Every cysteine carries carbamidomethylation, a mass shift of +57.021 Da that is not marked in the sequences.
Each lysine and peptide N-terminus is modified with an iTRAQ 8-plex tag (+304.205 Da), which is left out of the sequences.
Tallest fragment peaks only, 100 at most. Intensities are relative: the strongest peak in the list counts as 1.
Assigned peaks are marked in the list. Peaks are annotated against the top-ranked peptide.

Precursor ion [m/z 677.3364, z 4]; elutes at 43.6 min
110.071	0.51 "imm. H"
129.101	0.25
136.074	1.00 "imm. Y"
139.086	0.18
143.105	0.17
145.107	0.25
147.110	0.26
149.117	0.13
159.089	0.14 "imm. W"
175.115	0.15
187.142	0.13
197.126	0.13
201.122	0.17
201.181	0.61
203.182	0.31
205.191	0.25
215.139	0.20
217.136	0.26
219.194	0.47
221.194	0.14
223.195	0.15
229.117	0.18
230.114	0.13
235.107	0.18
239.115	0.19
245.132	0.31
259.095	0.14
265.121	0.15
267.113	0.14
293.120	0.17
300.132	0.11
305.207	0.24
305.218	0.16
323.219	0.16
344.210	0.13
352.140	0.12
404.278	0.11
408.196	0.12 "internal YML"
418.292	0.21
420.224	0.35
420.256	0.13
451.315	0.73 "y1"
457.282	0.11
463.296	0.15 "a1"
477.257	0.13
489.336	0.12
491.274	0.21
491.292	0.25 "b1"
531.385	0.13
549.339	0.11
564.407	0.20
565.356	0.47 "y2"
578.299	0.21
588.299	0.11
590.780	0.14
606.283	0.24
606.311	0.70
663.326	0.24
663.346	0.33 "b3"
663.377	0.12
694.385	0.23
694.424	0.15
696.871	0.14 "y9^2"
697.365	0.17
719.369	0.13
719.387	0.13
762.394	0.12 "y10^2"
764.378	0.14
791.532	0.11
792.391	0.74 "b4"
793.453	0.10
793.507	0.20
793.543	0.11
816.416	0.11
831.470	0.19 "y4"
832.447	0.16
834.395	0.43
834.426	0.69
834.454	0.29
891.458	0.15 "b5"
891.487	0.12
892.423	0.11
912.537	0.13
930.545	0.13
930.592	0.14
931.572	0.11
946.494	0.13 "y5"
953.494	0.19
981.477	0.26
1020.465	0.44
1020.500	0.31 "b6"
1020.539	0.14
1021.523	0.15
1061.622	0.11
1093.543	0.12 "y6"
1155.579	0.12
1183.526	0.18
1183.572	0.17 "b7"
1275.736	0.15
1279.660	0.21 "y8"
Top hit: WGDEVEYMLVSFDHENK (99%)
Elemental formula: C108[13C]14H180N28[15N]2O37S
Error: -3.4 ppm
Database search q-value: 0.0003
Observed mass: 2705.316 Da
Stretches of unproven order: G2-D3, V10-S11, H14-E15

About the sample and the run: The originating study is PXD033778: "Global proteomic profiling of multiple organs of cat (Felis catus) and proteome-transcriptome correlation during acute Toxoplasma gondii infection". Sample from Felis catus. Conditions of this sample: time: 7 days post-infection. Proteins were cut into peptides with trypsin. Note that the instrument was TripleTOF 5600.